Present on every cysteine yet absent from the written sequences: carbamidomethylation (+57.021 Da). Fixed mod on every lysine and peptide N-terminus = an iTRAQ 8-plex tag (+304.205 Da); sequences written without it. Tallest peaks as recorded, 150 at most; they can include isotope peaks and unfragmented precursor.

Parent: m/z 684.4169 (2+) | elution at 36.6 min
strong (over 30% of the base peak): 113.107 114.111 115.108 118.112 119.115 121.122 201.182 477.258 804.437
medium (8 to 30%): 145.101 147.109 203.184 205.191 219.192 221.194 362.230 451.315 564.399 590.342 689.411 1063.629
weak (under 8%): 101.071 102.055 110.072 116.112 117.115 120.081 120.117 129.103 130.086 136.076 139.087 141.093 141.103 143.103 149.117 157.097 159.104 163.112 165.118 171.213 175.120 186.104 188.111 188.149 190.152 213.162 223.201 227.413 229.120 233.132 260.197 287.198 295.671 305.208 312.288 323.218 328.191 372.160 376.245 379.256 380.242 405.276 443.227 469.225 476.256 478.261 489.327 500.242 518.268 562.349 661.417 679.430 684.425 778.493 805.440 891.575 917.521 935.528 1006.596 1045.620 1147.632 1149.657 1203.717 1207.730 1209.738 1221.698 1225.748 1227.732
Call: GDIVDIK (very high)
Mods: only the fixed ones | Elemental formula: C47[13C]14H106N14[15N]2O18 | Monoisotopic mass: 1366.8281 Da | Intensity explained: 71% | Observed mass: 1366.819 Da | Order not fixed by the main ion series: none
Annotation:
451.32,y1
564.40,y2
679.43,y3
778.49,y4
891.58,y5
1006.60,y6
362.23,b1
477.26,b2
590.34,b3
689.41,b4
804.44,b5
917.52,b6
661.42,y3-H2O
562.35,a3
305.21,intact tag
113.11,reporter ion
114.11,reporter ion
115.11,reporter ion
116.11,reporter ion
117.12,reporter ion
118.11,reporter ion
119.12,reporter ion
120.12,reporter ion
121.12,reporter ion
478.26,b2 iso1
805.44,b5 iso1

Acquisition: The material is from Capra hircus. Experimental condition: strain: Anhui white goat; material: ovary; itraq mix: prepubertal and pubertal ovaries. Protease used: trypsin. Run on Q Exactive HF.